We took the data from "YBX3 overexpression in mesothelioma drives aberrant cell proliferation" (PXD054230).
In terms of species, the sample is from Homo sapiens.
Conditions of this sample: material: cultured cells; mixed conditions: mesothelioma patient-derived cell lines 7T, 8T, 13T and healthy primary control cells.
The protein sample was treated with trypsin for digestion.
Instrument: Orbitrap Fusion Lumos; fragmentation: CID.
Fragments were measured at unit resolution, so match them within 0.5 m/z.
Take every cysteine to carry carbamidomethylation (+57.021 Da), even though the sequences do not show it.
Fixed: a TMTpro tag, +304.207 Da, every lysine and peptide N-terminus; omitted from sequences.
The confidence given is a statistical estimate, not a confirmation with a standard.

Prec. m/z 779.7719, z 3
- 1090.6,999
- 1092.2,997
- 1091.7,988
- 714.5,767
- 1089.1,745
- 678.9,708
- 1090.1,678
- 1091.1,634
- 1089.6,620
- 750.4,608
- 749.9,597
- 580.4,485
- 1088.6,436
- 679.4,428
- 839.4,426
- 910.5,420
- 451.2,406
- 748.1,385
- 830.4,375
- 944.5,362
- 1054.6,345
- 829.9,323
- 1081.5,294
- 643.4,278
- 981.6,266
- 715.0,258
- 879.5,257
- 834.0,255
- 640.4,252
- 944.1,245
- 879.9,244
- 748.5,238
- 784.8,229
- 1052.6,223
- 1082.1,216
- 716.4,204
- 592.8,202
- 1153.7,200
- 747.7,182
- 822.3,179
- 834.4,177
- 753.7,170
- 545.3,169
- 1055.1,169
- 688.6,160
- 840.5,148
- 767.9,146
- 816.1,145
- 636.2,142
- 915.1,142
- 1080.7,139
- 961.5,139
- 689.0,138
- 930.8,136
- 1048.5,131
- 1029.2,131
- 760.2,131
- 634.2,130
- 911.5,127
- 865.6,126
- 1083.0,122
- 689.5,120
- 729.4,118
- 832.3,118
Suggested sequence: GFNKETAAACVEK
Reliability: 0.99
Molecular formula: C84[13C]21H172N20[15N]6O30S | Precursor error: -1.8 ppm | Share of listed intensity explained: 33% | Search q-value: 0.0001 | From protein: Translin (TSN, Q15631) | Position in protein: 216-228
Annotated peaks: y1+ = 451.2, y2+ = 580.4, b5++ = 592.8, b6++ = 643.4, b7++ = 678.9, y3+ = 679.4, b8++ = 714.5, b9++ = 750.4, b10++ = 830.4, y4+ = 839.4, y4+ 13C = 840.5, b11++ = 879.5, y5+ = 910.5, y5+ 13C = 911.5, y11++ = 915.1, b12++ = 944.1, y6+ = 981.6, y7+ = 1052.6, y8+ = 1153.7